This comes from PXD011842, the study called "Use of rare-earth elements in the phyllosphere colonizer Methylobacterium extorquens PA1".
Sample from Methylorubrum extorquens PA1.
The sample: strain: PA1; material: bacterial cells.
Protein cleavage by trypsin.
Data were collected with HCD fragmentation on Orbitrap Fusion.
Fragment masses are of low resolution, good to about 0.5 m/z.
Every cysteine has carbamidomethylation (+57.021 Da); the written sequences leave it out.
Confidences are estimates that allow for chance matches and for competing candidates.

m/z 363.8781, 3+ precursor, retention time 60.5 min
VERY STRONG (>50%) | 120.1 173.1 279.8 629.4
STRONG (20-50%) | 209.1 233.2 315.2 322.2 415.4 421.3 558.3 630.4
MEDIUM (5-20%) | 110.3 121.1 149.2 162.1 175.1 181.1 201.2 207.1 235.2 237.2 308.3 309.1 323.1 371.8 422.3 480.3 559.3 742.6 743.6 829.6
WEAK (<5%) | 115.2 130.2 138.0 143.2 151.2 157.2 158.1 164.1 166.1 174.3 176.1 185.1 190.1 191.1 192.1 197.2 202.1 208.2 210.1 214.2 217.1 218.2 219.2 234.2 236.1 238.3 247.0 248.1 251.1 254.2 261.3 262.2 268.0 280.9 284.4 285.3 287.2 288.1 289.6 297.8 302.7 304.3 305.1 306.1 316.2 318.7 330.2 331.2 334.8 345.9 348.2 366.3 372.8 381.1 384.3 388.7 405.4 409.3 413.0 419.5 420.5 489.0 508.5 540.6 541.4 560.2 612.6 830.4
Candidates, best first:
1) LFSLAHVFR, near certain, 99%
PTMs: none
Formula: C53H80N14O11
Precursor error: -0.6 ppm
Explained intensity: 59%
Backbone bonds with an ion: 7 of 8
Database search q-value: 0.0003
Neutral mass: 1088.612 Da
Labelled peaks:
m/z 110.3: H immonium
m/z 120.1: F immonium
m/z 175.1: y1
m/z 233.2: a2
m/z 261.3: b2
m/z 279.8: y4++
m/z 315.2: y5++
m/z 322.2: y2
m/z 348.2: b3
m/z 371.8: y6++
m/z 415.4: y7++
m/z 421.3: y3
m/z 422.3: y3 isotope
m/z 558.3: y4
m/z 559.3: y4 isotope
m/z 629.4: y5
m/z 630.4: y5 isotope
m/z 742.6: y6